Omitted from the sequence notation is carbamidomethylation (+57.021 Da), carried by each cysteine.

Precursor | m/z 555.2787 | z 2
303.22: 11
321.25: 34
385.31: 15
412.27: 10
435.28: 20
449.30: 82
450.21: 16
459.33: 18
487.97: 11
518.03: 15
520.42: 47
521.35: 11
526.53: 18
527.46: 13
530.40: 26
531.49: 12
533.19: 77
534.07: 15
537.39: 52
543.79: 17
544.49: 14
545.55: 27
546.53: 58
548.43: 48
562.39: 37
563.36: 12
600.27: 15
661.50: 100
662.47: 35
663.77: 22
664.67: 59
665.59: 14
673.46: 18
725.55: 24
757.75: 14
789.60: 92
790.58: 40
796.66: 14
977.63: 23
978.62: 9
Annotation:
303.22	y3-18
321.25	y3
385.31	b4
449.30	y4
450.21	y4 13C
530.40	b5-18
531.49	b5-18 13C
546.53	prec-18^2
548.43	b5
562.39	y5
563.36	y5 13C
661.50	b6
662.47	b6 13C
725.55	y6
789.60	b7
790.58	b7 13C
977.63	b9
978.62	b9 13C
Candidate sequences: {"AIEAYLQSTN": "confident"}
Molecular formula: C48H76N12O18
Calculated monoisotopic mass: 1108.5401 Da
Intensity explained: 56%
Protein: Bet v I/Major latex protein domain-containing protein (SELMODRAFT_437706, D8QP07)
Protein positions: 141-150
Observed mass: 1108.543 Da

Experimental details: The sample was prepared from Selaginella moellendorffii. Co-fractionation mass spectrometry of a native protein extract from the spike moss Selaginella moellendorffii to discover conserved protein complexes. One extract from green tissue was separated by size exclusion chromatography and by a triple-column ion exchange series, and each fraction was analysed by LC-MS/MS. Sample conditions: run type: fraction series; material: green tissue; extract: native protein extract, size exclusion chromatography; fraction: SEC fraction 30. The digesting enzyme was trypsin. These spectra were measured on Orbitrap Fusion Lumos. The fragment scans are low resolution (about ±0.5 m/z).